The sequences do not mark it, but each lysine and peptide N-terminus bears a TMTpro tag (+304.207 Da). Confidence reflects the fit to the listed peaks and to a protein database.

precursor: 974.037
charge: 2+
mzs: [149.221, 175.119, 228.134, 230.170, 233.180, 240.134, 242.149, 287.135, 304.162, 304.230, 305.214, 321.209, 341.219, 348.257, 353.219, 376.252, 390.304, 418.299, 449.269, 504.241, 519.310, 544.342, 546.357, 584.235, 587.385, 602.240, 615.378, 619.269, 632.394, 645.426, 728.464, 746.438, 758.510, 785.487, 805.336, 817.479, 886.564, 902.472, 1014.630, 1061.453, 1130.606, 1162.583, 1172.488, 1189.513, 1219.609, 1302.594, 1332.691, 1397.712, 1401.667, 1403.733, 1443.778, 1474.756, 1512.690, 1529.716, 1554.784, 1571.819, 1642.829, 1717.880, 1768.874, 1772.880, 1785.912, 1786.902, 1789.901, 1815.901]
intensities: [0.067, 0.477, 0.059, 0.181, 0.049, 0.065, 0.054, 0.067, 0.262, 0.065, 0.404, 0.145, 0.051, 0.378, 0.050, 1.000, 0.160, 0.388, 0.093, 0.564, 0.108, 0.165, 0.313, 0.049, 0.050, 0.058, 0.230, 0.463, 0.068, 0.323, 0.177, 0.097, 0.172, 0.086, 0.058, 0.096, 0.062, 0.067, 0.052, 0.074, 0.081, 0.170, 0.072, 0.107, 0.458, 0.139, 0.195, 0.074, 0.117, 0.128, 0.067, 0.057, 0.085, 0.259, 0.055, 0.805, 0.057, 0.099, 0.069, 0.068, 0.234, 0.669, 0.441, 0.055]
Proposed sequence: APAAIGPYSQAVQVDR
How sure: very high, 99%
Alternative assignments: none close
Mods: only the fixed ones
Calculated mass: 1946.0546 Da
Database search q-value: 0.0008
Species: Mus musculus
Assigned peaks: {"y1": 175.119, "internal PAA": 240.134, "internal AIG": 242.149, "internal SQA": 287.135, "whole tag": 305.214, "a1": 348.257, "internal PAAI": 353.219, "b1": 376.252, "b3": 544.342, "a4": 587.385, "b4": 615.378, "b5": 728.464, "b6": 785.487, "y8": 902.472, "y10": 1162.583, "y11": 1219.609, "y12": 1332.691, "y13": 1403.733, "y14": 1474.756, "y15-NH3": 1554.784, "y15": 1571.819}

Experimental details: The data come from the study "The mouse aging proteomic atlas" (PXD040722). Species sampled: Mus musculus. For digestion, trypsin was used. What were the spectra measured on? Orbitrap Fusion Lumos.